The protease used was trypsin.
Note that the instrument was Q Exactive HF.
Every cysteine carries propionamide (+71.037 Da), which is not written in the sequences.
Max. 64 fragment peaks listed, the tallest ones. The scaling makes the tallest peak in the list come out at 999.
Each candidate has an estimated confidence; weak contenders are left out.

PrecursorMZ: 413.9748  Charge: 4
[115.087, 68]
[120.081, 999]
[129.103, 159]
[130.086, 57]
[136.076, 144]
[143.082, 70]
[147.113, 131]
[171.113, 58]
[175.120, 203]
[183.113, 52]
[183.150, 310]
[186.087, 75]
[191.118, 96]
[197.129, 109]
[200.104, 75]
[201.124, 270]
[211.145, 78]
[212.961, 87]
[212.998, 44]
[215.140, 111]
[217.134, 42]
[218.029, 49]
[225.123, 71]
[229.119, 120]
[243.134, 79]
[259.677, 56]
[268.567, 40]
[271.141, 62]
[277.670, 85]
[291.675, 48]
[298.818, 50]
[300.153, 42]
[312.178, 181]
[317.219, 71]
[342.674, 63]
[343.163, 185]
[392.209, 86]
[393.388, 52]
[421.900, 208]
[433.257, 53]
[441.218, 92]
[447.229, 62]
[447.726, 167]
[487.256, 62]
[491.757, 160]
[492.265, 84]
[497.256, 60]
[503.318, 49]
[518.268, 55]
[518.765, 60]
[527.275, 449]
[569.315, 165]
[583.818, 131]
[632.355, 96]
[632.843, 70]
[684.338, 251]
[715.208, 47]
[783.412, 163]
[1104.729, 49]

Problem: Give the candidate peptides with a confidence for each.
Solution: ELFPIAAQVDKEHR [99%]

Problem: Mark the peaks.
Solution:
115.087  internal-AA-CO
120.081  imm F
143.082  internal-AA
175.120  y1
183.150  internal-PI-CO
200.104  internal-AQ
211.145  internal-PI
215.140  a2
225.123  b2-H2O
243.134  b2
271.141  internal-AAQ
312.178  y2
342.674  y5²⁺
343.163  internal-QVD
392.209  y6²⁺
421.900  y11³⁺
441.218  y3
447.229  y7-H2O²⁺
447.726  y7-NH3²⁺
487.256  b4
491.757  y8²⁺
518.268  y9-H2O²⁺
518.765  y9-NH3²⁺
527.275  y9²⁺
569.315  y4
583.818  y10²⁺
684.338  y5
783.412  y6